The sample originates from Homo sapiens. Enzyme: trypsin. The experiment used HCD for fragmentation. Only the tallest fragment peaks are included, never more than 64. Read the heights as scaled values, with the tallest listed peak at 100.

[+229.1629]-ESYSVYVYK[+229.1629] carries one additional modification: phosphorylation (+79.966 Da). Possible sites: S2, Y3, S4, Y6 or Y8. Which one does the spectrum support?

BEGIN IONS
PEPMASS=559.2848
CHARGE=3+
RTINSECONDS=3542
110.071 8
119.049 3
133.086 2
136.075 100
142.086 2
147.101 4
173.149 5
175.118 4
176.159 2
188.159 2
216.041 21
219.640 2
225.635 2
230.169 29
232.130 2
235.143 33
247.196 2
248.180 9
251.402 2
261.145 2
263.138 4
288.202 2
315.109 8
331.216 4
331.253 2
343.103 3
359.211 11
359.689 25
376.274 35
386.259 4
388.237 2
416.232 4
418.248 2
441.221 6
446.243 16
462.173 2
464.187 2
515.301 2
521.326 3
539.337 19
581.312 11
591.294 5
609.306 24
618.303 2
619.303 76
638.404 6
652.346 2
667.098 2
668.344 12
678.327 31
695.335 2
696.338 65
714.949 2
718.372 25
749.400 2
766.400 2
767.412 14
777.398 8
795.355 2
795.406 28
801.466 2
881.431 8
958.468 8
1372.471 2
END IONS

Site = Y8; peptide = [+229.1629]-ESYSVYVY[+79.9663]K[+229.1629]. Putting the modification on Y8 matches y(3)++ at 359.689, y(2) at 619.303 and y(3) at 718.372; putting it on Y6 does not. y(2) at 619.303, b(4) at 696.338 and b(5) at 795.406 can be explained by Y8 but not by S4. When tested against y(2) at 619.303, b(4) at 696.338 and b(5) at 795.406, the placement at Y8 holds and the placement at Y3 does not.

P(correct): 0.99
Ions assigned: 136.075 imm(Y) | 216.041 imm(Y(ph)) | 230.169 whole tag | 235.143 internal-VY-CO | 263.138 internal-VY | 315.109 internal-VY[+79.9663]-CO | 331.216 a(1) | 343.103 internal-VY[+79.9663] | 359.211 b(1) | 359.689 y(3)++ | 376.274 y(1) | 418.248 a(2) | 441.221 y(4)++ | 446.243 b(2) | 581.312 a(3) | 591.294 b(3)-H2O | 609.306 b(3) | 619.303 y(2) | 668.344 a(4) | 678.327 b(4)-H2O | 696.338 b(4) | 718.372 y(3) | 767.412 a(5) | 777.398 b(5)-H2O | 795.406 b(5) | 881.431 y(4) | 958.468 b(6)